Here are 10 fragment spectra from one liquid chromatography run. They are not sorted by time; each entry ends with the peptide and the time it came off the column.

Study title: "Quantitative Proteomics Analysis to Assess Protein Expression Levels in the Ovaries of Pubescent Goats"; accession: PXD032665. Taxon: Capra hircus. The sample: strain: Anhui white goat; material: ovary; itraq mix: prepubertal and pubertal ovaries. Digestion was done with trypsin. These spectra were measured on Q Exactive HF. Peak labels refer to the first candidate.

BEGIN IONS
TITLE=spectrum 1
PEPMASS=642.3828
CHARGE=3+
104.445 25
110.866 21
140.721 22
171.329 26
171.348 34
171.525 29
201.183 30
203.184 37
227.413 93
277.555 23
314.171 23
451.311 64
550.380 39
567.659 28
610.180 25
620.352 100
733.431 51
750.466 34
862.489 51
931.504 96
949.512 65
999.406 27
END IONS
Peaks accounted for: 451.311 = y1 +K(+304.21) | 550.380 = y2 +V | 750.466 = y4 +AE | 620.352 = b3 +(+304.21)-SLD | 733.431 = b4 +L | 862.489 = b5 +E | 949.512 = b6 +S | 931.504 = b6-H2O | 314.171 = int. IAE
Match: (+304.21)-SLDLESIIAEVK(+304.21) [99%]
tR = 57.6 min

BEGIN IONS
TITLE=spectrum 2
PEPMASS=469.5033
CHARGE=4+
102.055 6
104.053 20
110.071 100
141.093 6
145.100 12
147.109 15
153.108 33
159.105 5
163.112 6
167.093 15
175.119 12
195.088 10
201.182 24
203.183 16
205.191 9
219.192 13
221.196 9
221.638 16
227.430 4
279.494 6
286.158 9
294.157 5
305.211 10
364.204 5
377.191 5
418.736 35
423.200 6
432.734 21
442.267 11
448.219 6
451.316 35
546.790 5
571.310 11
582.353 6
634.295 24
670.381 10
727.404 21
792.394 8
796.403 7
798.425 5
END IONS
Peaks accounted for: 451.316 = y1 +K(+304.21) | 582.353 = y2 +M | 442.267 = b1 +(+304.21)-H | 221.638 = b1++ | 571.310 = b2 +E | 286.158 = b2++ | 670.381 = b3 +V | 727.404 = b4 +G | 364.204 = b4++ | 432.734 = b5++ +H | 546.790 = b7++ +ID | 167.093 = int. GH-CO | 195.088 = int. GH | 294.157 = int. VGH | 102.055 = Imm-E | 104.053 = Imm-M | 110.071 = Imm-H | 305.211 = intact tag
Match: (+304.21)-HEVGHIDNSMK(+304.21) [99%]
tR = 23.4 min

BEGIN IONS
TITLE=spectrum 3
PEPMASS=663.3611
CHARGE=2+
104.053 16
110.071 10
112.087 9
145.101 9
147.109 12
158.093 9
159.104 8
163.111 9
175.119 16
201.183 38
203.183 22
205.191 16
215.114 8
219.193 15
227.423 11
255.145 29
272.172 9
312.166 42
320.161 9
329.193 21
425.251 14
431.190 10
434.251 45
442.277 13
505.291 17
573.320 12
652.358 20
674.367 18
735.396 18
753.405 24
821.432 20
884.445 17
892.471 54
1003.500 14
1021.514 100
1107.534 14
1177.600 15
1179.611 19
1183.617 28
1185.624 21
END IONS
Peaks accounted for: 175.119 = y1 +R | 272.172 = y2 +P | 329.193 = y3 +G | 442.277 = y4 +I | 573.320 = y5 +M | 674.367 = y6 +T | 821.432 = y7 +F | 892.471 = y8 +A | 434.251 = b1 +(+304.21)-E | 505.291 = b2 +A | 652.358 = b3 +F | 753.405 = b4 +T | 884.445 = b5 +M | 158.093 = y1-NH3 | 255.145 = y2-NH3 | 312.166 = y3-NH3 | 425.251 = y4-NH3 | 735.396 = b4-H2O | 320.161 = int. AFT | 104.053 = Imm-M | 112.087 = Imm-R-NH3
Match: (+304.21)-EAFTMIGPR [99%]
tR = 41.5 min

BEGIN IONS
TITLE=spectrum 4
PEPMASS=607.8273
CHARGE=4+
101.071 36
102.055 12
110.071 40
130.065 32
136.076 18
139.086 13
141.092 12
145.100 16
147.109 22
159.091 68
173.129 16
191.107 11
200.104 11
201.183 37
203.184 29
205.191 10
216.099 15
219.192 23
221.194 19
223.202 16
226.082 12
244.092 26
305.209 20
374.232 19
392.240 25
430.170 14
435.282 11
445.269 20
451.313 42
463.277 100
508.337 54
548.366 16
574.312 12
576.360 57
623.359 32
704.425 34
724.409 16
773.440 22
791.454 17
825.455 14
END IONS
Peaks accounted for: 451.313 = y1 +K(+304.21) | 508.337 = y2 +G | 623.359 = y3 +D | 724.409 = y4 +T | 825.455 = y5 +T | 392.240 = b1 +(+304.21)-S | 463.277 = b2 +A | 576.360 = b3 +L | 704.425 = b4 +Q | 791.454 = b5 +S | 445.269 = b2-H2O | 773.440 = b5-H2O | 435.282 = a2 | 548.366 = a3 | 226.082 = int. NE-H2O | 244.092 = int. NE | 430.170 = int. NEW | 101.071 = Imm-Q | 102.055 = Imm-E | 159.091 = Imm-W | 305.209 = intact tag
Match: (+304.21)-SALQSINEWAAQTTDGK(+304.21) [99%]
tR = 49.1 min

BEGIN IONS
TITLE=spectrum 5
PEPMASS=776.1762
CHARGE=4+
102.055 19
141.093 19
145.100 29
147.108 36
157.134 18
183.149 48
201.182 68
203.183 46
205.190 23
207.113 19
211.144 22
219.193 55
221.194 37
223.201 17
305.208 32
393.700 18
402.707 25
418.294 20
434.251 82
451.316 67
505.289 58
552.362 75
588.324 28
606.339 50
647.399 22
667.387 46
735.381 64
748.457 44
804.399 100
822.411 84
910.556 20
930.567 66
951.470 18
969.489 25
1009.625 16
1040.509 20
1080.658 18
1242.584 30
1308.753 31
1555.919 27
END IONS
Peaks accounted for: 451.316 = y1 +K(+304.21) | 552.362 = y2 +T | 667.387 = y3 +D | 930.567 = y14++ | 434.251 = b1 +(+304.21)-E | 505.289 = b2 +A | 606.339 = b3 +T | 735.381 = b4 +E | 822.411 = b5 +S | 969.489 = b6 +F | 1040.509 = b7 +A | 1242.584 = b9 +SD | 588.324 = b3-H2O | 804.399 = b5-H2O | 951.470 = b6-H2O | 183.149 = int. PI-CO | 211.144 = int. PI | 102.055 = Imm-E
Match: (+304.21)-EATESFASDPILYRPVAVALDTK(+304.21) [99%]
tR = 52.9 min

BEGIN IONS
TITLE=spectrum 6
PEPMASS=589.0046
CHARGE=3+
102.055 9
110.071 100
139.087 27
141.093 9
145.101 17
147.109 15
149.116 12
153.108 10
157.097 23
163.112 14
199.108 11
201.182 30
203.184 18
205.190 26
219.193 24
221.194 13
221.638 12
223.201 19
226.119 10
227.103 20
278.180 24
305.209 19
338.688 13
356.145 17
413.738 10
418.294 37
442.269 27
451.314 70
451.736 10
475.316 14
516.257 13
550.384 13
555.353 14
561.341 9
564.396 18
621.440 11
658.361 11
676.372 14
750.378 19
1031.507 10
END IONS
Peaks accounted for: 451.314 = y1 +K(+304.21) | 550.384 = y2 +V | 442.269 = b1 +(+304.21)-H | 221.638 = b1++ | 676.372 = b3 +FS | 338.688 = b3++ | 451.736 = b5++ +PE | 1031.507 = b6 +E | 516.257 = b6++ | 658.361 = b3-H2O | 561.341 = a2 | 356.145 = int. PEE | 102.055 = Imm-E | 110.071 = Imm-H | 305.209 = intact tag
Match: (+304.21)-HFSPEEIAVK(+304.21) [99%]
tR = 35.6 min

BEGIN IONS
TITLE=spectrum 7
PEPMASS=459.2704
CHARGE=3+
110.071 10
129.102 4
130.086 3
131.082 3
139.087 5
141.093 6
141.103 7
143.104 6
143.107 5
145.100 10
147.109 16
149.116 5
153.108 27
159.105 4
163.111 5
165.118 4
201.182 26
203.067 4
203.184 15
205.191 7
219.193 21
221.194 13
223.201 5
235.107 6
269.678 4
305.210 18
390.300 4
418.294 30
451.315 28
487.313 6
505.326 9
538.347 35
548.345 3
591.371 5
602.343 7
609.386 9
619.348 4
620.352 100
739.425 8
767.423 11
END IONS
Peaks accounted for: 451.315 = y1 +K(+304.21) | 538.347 = y2 +S | 269.678 = y2++ | 609.386 = y3 +A | 418.294 = b1 +(+304.21)-L | 505.326 = b2 +S | 620.352 = b3 +D | 767.423 = b4 +F | 591.371 = y3-H2O | 739.425 = y4-NH3 | 487.313 = b2-H2O | 602.343 = b3-H2O | 390.300 = a1 | 203.067 = int. SD | 305.210 = intact tag
Match: (+304.21)-LSDFASK(+304.21) [99%]
tR = 37.7 min

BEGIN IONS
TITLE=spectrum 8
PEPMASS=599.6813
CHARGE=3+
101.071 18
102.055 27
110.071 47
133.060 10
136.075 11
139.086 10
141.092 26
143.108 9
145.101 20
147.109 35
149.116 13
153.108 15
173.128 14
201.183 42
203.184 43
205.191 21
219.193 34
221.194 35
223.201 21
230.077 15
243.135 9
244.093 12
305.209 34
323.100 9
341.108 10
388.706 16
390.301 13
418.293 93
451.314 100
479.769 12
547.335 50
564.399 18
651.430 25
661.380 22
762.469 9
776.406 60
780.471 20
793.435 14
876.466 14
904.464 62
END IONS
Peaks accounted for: 451.314 = y1 +K(+304.21) | 564.399 = y2 +L | 651.430 = y3 +S | 780.471 = y4 +E | 418.293 = b1 +(+304.21)-L | 547.335 = b2 +E | 661.380 = b3 +N | 776.406 = b4 +D | 904.464 = b5 +Q | 762.469 = y4-H2O | 390.301 = a1 | 876.466 = a5 | 230.077 = int. ND | 244.093 = int. EN | 101.071 = Imm-Q | 102.055 = Imm-E | 305.209 = intact tag
Match: (+304.21)-LENDQIESLK(+304.21) [90%]
tR = 38.9 min

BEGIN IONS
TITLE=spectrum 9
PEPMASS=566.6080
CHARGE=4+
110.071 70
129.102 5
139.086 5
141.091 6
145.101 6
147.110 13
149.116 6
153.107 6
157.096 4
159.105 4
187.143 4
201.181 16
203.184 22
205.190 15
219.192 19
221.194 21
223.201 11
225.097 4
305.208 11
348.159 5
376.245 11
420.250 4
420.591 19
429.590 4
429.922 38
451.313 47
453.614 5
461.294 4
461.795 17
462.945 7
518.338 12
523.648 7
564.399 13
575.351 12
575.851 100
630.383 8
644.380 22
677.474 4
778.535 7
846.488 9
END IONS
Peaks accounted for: 451.313 = y1 +K(+304.21) | 564.399 = y2 +I | 677.474 = y3 +I | 778.535 = y4 +T | 376.245 = b1 +(+304.21)-A | 461.795 = b3++ +NK(+304.21) | 518.338 = b4++ +L | 575.851 = b5++ +D | 644.380 = b6++ +H | 429.922 = b6+++ | 462.945 = b7+++ +V | 110.071 = Imm-H | 305.208 = intact tag
Match: (+304.21)-ANK(+304.21)LDHVVTIIK(+304.21) [99%]
tR = 40.1 min

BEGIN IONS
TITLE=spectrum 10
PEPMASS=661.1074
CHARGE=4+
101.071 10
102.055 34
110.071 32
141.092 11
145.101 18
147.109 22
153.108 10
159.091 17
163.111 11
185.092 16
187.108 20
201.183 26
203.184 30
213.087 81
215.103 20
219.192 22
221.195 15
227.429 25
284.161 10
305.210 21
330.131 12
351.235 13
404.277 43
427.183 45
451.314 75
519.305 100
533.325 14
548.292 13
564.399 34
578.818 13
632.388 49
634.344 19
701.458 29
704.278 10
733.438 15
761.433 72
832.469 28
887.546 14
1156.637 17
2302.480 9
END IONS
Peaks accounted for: 451.314 = y1 +K(+304.21) | 564.399 = y2 +L | 701.458 = y3 +H | 351.235 = y3++ | 887.546 = y4 +W | 1156.637 = y7 +GPD | 578.818 = y7++ | 404.277 = b1 +(+304.21)-V | 519.305 = b2 +D | 632.388 = b3 +I | 761.433 = b4 +E | 832.469 = b5 +A | 634.344 = y8-NH3++ | 733.438 = a4 | 185.092 = int. PD-CO | 187.108 = int. DV-CO | 213.087 = int. PD | 215.103 = int. DV | 330.131 = int. DVD | 427.183 = int. PDVD | 101.071 = Imm-Q | 102.055 = Imm-E | 110.071 = Imm-H | 159.091 = Imm-W | 305.210 = intact tag
Match: (+304.21)-VDIEAPDVDVQGPDWHLK(+304.21) [99%]
tR = 48.0 min